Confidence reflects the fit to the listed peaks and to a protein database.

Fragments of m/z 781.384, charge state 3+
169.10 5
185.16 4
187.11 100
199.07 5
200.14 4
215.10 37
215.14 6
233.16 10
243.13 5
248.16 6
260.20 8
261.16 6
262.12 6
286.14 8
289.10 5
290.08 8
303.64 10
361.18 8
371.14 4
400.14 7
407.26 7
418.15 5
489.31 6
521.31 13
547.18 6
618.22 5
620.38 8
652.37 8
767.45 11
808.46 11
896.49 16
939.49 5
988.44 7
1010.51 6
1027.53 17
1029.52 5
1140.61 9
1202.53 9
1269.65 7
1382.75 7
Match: DVAGC(+57.02)EEAKLEIMEFVNFLK (uncertain); alternatively DVAGC(+57.02)EEAKIEIMEFVNFLK (uncertain)
Leucine and isoleucine cannot be told apart here.
Explained peaks under the best match:
169.10 5 n/a
185.16 4 n/a
187.11 100 a2
199.07 5 n/a
200.14 4 internal AK
215.10 37 b2
215.14 6 internal LE-CO
233.16 10 n/a
243.13 5 internal LE
248.16 6 n/a
260.20 8 y2
261.16 6 y4²⁺
262.12 6 internal NF
286.14 8 b3
289.10 5 internal AGC(+57.02)
290.08 8 internal C(+57.02)E
303.64 10 n/a
361.18 8 internal FVN
371.14 4 n/a
400.14 7 n/a
407.26 7 y3
418.15 5 n/a
489.31 6 n/a
521.31 13 y4
547.18 6 n/a
618.22 5 n/a
620.38 8 y5
652.37 8 n/a
767.45 11 y6
808.46 11 n/a
896.49 16 y7
939.49 5 n/a
988.44 7 n/a
1010.51 6 y8-NH3
1027.53 17 y8
1029.52 5 n/a
1140.61 9 y9
1202.53 9 b11
1269.65 7 y10
1382.75 7 y11

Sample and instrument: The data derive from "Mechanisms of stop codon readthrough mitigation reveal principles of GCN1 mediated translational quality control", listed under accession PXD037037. Organisms in this study: Caenorhabditis elegans and Homo sapiens. Protease for the digest: trypsin. MS instrument: Q Exactive HF | fragmentation: HCD.